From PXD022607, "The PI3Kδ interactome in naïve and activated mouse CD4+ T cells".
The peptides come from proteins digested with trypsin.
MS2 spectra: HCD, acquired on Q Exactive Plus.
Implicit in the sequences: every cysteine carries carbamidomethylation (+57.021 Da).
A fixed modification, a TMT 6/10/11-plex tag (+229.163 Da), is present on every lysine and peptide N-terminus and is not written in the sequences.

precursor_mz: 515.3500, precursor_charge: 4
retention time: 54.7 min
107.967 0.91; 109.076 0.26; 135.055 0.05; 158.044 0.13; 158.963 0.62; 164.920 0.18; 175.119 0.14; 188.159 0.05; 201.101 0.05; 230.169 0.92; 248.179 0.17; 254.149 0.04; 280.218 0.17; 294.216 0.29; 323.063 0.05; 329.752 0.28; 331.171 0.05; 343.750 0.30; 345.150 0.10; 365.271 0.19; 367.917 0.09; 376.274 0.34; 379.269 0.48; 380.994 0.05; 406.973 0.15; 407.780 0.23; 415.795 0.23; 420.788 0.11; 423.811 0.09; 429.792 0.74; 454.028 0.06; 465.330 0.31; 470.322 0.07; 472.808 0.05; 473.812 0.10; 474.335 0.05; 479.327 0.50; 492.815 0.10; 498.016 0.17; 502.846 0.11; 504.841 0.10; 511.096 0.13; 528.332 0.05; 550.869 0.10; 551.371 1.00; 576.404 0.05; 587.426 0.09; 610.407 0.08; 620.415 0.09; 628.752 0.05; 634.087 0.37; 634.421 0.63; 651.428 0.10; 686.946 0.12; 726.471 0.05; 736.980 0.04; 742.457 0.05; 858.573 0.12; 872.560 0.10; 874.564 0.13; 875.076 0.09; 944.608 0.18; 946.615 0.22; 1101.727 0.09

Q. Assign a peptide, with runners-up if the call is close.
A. KVATVPGTLKK, 99%

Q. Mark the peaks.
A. 230.169: intact tag; 254.149: int VPG; 294.216: b1++; 343.750: b2++; 367.917: y6+++; 376.274: y1; 379.269: b3++; 420.788: b4-H2O++; 423.811: y3++; 429.792: b4++; 465.330: y4-H2O++; 470.322: b5-H2O++; 474.335: y4++; 479.327: b5++; 502.846: y5++; 511.096: precursor-NH3++++; 551.371: y6++; 587.426: b1; 651.428: y8++; 686.946: y9++; 726.471: int PGTLK; 858.573: b4; 1101.727: y6

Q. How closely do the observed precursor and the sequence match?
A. Expected m/z 515.3510; deviation -1.9 ppm.

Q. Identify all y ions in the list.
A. y1, y3, y4, y5, y6, y8 and y9.